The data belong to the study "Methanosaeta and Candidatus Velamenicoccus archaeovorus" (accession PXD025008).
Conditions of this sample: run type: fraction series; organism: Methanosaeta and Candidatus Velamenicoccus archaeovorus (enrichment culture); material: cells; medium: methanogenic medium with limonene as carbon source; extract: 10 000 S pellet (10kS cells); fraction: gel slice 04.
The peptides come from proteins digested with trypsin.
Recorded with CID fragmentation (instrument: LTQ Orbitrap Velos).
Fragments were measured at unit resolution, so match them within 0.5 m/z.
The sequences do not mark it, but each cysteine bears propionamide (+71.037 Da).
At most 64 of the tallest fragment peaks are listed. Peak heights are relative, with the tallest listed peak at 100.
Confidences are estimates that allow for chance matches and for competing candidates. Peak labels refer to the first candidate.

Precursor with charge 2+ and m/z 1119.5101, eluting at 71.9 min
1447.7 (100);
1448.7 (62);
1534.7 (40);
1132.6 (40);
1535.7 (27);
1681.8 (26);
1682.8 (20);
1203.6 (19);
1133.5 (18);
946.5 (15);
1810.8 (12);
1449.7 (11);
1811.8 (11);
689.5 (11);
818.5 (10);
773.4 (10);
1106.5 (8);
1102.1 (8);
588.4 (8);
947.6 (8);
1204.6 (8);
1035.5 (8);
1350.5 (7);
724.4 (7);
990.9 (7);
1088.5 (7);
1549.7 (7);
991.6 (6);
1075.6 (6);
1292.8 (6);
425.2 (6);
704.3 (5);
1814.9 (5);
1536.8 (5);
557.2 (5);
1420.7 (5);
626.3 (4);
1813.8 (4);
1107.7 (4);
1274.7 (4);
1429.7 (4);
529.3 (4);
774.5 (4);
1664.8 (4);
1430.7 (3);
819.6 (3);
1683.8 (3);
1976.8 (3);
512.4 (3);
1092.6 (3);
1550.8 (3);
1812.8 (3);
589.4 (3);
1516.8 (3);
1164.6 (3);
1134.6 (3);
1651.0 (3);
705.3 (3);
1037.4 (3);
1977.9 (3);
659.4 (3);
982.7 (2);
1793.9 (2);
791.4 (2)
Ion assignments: 425.2: y3; 529.3: a5; 557.2: b5; 588.4: y4; 589.4: y4 isotope; 689.5: y5; 704.3: b6; 705.3: b6 isotope; 724.4: y12++; 773.4: b7-H2O; 774.5: b7-H2O isotope; 791.4: b7; 818.5: y6; 819.6: y6 isotope; 946.5: y7; 947.6: y7 isotope; 990.9: y17++; 1035.5: b9; 1075.6: y8; 1088.5: b10-H2O; 1106.5: b10; 1132.6: y9; 1133.5: y9 isotope; 1203.6: y10; 1204.6: y10 isotope; 1274.7: b12-H2O; 1292.8: b12; 1350.5: y11; 1420.7: b13; 1429.7: y12-H2O; 1447.7: y12; 1448.7: y12 isotope; 1516.8: y13-H2O; 1534.7: y13; 1535.7: y13 isotope; 1549.7: b14; 1550.8: b14 isotope; 1664.8: y14-NH3; 1681.8: y14; 1682.8: y14 isotope; 1793.9: y15-NH3; 1810.8: y15; 1811.8: y15 isotope; 1813.8: b16; 1814.9: b16 isotope; 1976.8: b17; 1977.9: b17 isotope
Candidate: WAGLEFSPFAGEQETYYSR (99%)
Modified residues: none
Chemical formula: C104H140N24O32
Calculated mass: 2237.0065 Da
Intensity explained: 89%
Backbone bonds with an ion: 15 of 18
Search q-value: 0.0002
Observed mass: 2237.006 Da
Residues the ladder does not order: W1-A2, G3-L4, S18-R19